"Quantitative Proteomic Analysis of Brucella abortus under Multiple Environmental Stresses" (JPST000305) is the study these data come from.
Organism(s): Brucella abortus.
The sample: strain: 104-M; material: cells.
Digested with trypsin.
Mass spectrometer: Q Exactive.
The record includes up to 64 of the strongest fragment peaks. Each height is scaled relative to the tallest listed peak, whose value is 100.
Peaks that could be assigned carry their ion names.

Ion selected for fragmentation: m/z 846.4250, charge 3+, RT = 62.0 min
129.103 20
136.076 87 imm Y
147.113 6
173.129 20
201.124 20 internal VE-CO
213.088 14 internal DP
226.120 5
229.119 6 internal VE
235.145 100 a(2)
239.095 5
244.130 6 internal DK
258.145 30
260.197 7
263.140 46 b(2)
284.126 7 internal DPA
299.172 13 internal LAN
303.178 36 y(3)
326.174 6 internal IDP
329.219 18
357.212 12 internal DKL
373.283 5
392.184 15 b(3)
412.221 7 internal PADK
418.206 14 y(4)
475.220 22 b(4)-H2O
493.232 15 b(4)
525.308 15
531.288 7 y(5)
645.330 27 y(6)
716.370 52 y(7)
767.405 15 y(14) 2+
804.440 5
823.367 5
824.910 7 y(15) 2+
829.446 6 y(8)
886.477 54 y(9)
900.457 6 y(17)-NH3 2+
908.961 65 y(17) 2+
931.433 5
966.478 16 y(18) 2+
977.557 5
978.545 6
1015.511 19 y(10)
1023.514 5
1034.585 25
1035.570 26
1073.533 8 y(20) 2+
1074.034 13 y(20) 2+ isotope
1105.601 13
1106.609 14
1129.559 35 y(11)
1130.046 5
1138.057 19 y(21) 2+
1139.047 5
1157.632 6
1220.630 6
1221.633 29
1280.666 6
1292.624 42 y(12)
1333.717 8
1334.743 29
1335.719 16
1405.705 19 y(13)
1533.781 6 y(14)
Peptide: YVETIDPADKLYNEGLANLDAGR
Confidence in the match: firm, 99%
Mods: none
Calculated mass: 2536.2445 Da
Share of listed intensity explained: 71%
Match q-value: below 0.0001
From protein: Outer membrane protein assembly factor BamD (comL, Q57C87)
Position in protein: 40-62
Taxon: Brucella abortus
Order not shown by the fragments: Y1-V2, P7-A8, A21-R23